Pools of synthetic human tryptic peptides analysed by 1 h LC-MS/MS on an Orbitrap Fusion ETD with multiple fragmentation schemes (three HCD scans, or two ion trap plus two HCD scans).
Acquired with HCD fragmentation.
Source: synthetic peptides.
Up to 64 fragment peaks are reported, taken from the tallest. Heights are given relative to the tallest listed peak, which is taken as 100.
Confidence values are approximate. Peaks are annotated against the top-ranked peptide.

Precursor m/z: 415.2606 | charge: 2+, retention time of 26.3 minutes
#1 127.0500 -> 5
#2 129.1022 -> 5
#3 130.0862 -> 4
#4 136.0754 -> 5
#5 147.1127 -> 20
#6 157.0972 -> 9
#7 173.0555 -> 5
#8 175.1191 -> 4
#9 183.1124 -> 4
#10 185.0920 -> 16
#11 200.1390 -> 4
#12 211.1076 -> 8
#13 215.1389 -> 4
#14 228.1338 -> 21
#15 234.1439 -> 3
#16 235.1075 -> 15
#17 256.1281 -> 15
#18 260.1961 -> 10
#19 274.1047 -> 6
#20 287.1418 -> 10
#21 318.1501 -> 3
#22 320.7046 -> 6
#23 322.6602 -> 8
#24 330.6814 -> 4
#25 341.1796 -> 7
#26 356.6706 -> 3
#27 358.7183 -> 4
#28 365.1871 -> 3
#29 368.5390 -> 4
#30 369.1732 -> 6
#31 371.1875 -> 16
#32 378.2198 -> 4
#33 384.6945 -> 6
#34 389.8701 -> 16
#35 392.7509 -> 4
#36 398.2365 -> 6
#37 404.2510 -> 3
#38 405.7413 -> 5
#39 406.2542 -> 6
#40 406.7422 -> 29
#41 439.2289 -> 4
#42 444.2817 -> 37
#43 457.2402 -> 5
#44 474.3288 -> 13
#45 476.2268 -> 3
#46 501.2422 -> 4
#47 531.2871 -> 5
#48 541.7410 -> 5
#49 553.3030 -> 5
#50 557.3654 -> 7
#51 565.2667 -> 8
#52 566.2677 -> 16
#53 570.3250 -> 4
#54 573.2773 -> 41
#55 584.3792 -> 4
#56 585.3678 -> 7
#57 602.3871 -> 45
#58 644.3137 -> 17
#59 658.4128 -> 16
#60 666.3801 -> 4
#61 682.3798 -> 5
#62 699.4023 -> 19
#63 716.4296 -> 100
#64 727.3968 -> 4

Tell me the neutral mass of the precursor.
With 1.00728 as the proton mass, (m/z − 1.00728) × 2 = 828.507 Da.

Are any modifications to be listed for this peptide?
No, none.

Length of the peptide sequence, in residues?
It contains 7 residues.

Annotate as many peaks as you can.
{"147.1127": "y1 +K", "260.1961": "y2 +L", "474.3288": "y4 +TI", "602.3871": "y5 +Q", "716.4296": "y6 +N", "358.7183": "y6++", "228.1338": "b2 +IN", "457.2402": "b4 +QT", "570.3250": "b5 +I", "129.1022": "y1-H2O", "130.0862": "y1-NH3", "584.3792": "y5-H2O", "699.4023": "y6-NH3", "211.1076": "b2-NH3", "439.2289": "b4-H2O", "553.3030": "b5-NH3", "666.3801": "b6-NH3", "200.1390": "a2", "406.2542": "precursor-H2O++", "215.1389": "internal TI"}

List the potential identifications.
INQTILK
Certainty: almost certain, 99%

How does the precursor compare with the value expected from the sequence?
Calculation gives m/z 415.2607, hence an error of -0.3 ppm.

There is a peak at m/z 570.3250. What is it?
m/z 570.3250: b5, the first 5 residues (INQTI), charge 1+.

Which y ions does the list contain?
y1, y2, y4, y5 and y6.